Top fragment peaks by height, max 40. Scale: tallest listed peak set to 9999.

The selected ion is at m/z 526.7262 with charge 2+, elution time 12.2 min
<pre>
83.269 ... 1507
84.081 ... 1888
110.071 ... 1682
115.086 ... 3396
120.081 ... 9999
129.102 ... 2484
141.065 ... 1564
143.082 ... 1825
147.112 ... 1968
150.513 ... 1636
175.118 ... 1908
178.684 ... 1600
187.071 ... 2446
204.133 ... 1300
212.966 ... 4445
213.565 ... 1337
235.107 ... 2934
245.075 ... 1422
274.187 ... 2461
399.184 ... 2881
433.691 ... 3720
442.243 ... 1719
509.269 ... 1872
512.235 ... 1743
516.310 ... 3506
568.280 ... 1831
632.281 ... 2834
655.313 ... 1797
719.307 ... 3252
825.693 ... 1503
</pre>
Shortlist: {"ADFSGM[Oxidation]SHGK": 0.99}
Modifications: oxidation on M6 | Calculated monoisotopic mass: 1051.4393 Da | Explained intensity: 47% | Cleavages seen: 5 of 9 | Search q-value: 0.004 | Species: Bos taurus | Measured neutral mass: 1051.438 Da
Peaks accounted for:
<pre>
83.269 ... 1507 = n/a
84.081 ... 1888 = immonium K-NH3
110.071 ... 1682 = immonium H
115.086 ... 3396 = n/a
120.081 ... 9999 = immonium F
129.102 ... 2484 = y(1)-H2O
141.065 ... 1564 = n/a
143.082 ... 1825 = n/a
147.112 ... 1968 = y(1)
150.513 ... 1636 = n/a
175.118 ... 1908 = n/a
178.684 ... 1600 = n/a
187.071 ... 2446 = b(2)
204.133 ... 1300 = y(2)
212.966 ... 4445 = n/a
213.565 ... 1337 = n/a
235.107 ... 2934 = n/a
245.075 ... 1422 = n/a
274.187 ... 2461 = n/a
399.184 ... 2881 = n/a
433.691 ... 3720 = y(8)^2
442.243 ... 1719 = n/a
509.269 ... 1872 = n/a
512.235 ... 1743 = n/a
516.310 ... 3506 = n/a
568.280 ... 1831 = y(6)-CH4SO
632.281 ... 2834 = y(6)
655.313 ... 1797 = y(7)-CH4SO
719.307 ... 3252 = y(7)
825.693 ... 1503 = n/a
</pre>

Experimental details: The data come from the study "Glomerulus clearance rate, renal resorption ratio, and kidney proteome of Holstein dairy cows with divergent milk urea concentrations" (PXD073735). Sample origin: Bos taurus. Experimental condition: strain: German Holstein; material: kidney cortex and medulla; medium: total mixed ration, 15% crude protein. Proteolysis: trypsin. Instrument = Q Exactive HF.